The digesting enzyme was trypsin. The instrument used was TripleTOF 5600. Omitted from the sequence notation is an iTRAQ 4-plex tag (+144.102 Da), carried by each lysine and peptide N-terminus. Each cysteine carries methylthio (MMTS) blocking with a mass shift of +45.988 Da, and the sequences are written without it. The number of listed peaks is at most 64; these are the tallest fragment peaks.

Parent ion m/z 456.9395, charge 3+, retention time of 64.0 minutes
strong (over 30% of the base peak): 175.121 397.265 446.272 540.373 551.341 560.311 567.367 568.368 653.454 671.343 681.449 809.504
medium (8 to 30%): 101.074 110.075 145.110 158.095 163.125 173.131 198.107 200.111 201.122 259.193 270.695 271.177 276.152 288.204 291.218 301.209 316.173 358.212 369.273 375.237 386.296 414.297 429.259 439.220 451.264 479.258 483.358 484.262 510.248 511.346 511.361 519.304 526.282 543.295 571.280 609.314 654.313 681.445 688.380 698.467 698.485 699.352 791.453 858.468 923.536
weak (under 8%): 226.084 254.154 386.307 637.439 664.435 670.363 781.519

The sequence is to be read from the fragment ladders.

The precursor at m/z 456.9395, charge 3+, has a neutral mass of 1367.797 Da.

y-ion series, C-terminus onward, starting at 19.018 (water plus a proton):
y1 175.121: +156.103 = R
y2 288.204: +113.083 = L/I
y3 375.237: +87.033 = S
y4 446.272: +71.035 = A
y5 560.311: +114.039 = N
y6 688.380: +128.069 = Q
y8 858.468: +170.088 = maybe A + V, or G + L/I; order not shown
Going from the last y ion to the whole peptide (MH+): 510.34 = unidentified residues

Starting from a proton (1.007), the b series reads from the N-terminus:
b1 301.209: +300.202 = R with the terminal +144.10
b2 414.297: +113.088 = L/I
b3 511.346: +97.049 = P
b4 568.368: +57.022 = G
b5 681.449: +113.081 = L/I
b6 809.504: +128.055 = Q

The matching sequence is RIPGLQNASLR, which has a calculated mass of 1367.812 Da. The ladders do not distinguish L from I.

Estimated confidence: confident, 99%
What each peak is:
| m/z | ion |
|---|---|
| 145.110 | cleaved tag |
| 158.095 | y1-NH3 |
| 175.121 | y1 |
| 201.122 | internal SL |
| 271.177 | y2-NH3 |
| 288.204 | y2 |
| 301.209 | b1 |
| 358.212 | y3-NH3 |
| 375.237 | y3 |
| 386.296 | a2 |
| 397.265 | b2-NH3 |
| 414.297 | b2 |
| 446.272 | y4 |
| 451.264 | p-NH3+++ |
| 483.358 | a3 |
| 511.346 | b3 |
| 540.373 | a4 |
| 543.295 | y5-NH3 |
| 551.341 | b4-NH3 |
| 560.311 | y5 |
| 568.368 | b4 |
| 653.454 | a5 |
| 664.435 | b5-NH3 |
| 670.363 | y6-H2O |
| 671.343 | y6-NH3 |
| 681.449 | b5 |
| 688.380 | y6 |
| 781.519 | a6 |
| 809.504 | b6 |
| 858.468 | y8 |